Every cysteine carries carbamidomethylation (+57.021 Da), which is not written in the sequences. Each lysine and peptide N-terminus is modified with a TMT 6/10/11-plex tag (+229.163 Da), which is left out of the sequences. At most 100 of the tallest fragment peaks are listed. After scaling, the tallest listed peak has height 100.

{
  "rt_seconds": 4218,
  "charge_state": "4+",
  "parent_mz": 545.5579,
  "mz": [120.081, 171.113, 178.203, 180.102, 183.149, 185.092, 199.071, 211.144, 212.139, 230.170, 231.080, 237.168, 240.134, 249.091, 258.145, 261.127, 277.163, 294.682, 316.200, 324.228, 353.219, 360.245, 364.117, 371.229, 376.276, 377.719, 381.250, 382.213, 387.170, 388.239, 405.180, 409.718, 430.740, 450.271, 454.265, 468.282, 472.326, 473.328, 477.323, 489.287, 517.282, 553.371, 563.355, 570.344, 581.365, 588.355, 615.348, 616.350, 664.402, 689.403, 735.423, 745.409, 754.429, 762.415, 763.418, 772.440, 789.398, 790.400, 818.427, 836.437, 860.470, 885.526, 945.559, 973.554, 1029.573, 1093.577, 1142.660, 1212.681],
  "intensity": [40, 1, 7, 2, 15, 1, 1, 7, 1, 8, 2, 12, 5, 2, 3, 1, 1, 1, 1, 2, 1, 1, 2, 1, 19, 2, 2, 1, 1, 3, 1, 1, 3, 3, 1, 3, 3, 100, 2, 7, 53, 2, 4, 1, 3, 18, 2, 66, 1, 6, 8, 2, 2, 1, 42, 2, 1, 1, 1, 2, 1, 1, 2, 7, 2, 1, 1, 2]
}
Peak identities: 120.08 [imm(F)]; 171.11 [internal-LG]; 183.15 [internal-PI-CO]; 211.14 [internal-PI]; 230.17 [intact tag]; 231.08 [internal-M[+15.9949]T-H2O]; 237.17 [y(2)^2]; 240.13 [internal-LGS-H2O]; 249.09 [internal-M[+15.9949]T]; 258.15 [internal-LGS]; 261.13 [internal-LM[+15.9949]]; 294.68 [y(3)^2]; 324.23 [internal-PIL]; 360.25 [a(2)]; 364.12 [internal-M[+15.9949]TD]; 371.23 [internal-ILGS]; 376.28 [y(1)]; 381.25 [internal-PILG]; 388.24 [b(2)]; 405.18 [internal-GSLM[+15.9949]]; 409.72 [y(5)-H2O^2]; 468.28 [internal-PILGS]; 473.33 [y(2)]; 489.29 [a(3)]; 517.28 [b(3)]; 570.34 [y(3)-H2O]; 581.37 [internal-PILGSL]; 588.36 [y(3)]; 616.35 [b(4)]; 689.40 [y(4)]; 735.42 [a(5)]; 745.41 [b(5)-H2O]; 763.42 [b(5)]; 772.44 [y(5)-CH4SO]; 818.43 [y(5)-H2O]; 836.44 [y(5)]; 860.47 [b(6)]; 885.53 [y(6)-CH4SO]; 945.56 [a(7)]; 973.55 [b(7)]; 1029.57 [y(8)-CH4SO]; 1093.58 [y(8)]; 1142.66 [y(9)-CH4SO]; 1212.68 [b(10)-H2O]
Possible peptides:
  GTEVFPILGSLM[+15.9949]TDPK (prob. 99%)
Chemical formula: C93[13C]8H165N19[15N]2O29S
Share of listed intensity explained: 91%
Protein match: Cytochrome P450 2A12 (Cyp2a12, P56593)
Position in protein: 386-401
Protein's organism: Mus musculus
Precursor neutral mass: 2178.202 Da

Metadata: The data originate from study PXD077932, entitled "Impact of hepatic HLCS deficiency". This one is from Mus musculus. Digest: trypsin. How were the spectra acquired? On Orbitrap Fusion Lumos, using HCD.